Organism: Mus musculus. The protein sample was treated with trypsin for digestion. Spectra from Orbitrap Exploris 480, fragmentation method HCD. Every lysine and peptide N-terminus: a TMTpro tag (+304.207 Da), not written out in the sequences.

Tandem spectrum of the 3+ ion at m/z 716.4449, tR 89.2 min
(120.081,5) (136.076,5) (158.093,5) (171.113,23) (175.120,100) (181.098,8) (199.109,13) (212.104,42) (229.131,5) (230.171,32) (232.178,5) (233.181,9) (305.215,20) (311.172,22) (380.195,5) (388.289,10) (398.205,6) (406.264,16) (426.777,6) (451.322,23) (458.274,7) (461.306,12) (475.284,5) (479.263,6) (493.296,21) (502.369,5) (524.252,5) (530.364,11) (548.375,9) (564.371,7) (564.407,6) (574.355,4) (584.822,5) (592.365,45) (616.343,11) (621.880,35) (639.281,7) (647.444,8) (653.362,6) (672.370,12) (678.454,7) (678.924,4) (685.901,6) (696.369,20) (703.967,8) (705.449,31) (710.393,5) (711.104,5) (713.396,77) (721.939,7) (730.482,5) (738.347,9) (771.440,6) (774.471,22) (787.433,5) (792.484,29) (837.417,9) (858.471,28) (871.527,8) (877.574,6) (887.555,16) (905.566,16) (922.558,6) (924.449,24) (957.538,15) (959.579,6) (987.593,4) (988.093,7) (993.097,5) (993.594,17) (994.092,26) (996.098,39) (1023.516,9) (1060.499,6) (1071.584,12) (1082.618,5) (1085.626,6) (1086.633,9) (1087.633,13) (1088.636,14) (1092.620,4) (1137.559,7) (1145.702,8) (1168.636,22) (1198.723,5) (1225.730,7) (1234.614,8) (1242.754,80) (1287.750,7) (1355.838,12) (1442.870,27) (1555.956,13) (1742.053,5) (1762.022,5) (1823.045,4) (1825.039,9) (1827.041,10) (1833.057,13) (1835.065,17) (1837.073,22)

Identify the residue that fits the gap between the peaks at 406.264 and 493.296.
Delta = 87.032; match: serine (S) (residue mass 87.032).

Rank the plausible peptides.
{"TSVISLPKPPTTAAR": "almost certain"}

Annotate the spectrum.
175.120 y1+, 616.343 y6+, 713.396 y7+, 1145.702 y8+, 1242.754 y9+, 621.880 y9++, 1355.838 y10+, 1442.870 y11+, 721.939 y11++, 1555.956 y12+, 1742.053 y14+, 871.527 y14++, 406.264 b1+, 493.296 b2+, 592.365 b3+, 705.449 b4+, 792.484 b5+, 905.566 b6+, 158.093 y1-NH3+, 229.131 y2-NH3+, 696.369 y7-NH3+, 1225.730 y9-NH3+, 475.284 b2-H2O+, 574.355 b3-H2O+, 774.471 b5-H2O+, 887.555 b6-H2O+, 564.371 a3+, 877.574 a6+, 171.113 internal PT-CO, 181.098 internal PT-H2O, 199.109 internal PT, 502.369 internal PK-CO, 530.364 internal PK, 730.482 internal SLPK, 305.215 tag ion

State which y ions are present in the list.
y1, y6, y7, y8, y9, y10, y11, y12 and y14.

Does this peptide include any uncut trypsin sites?
No missed sites.

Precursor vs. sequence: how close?
That is an error of +7.3 ppm, since the calculated m/z is 716.4396.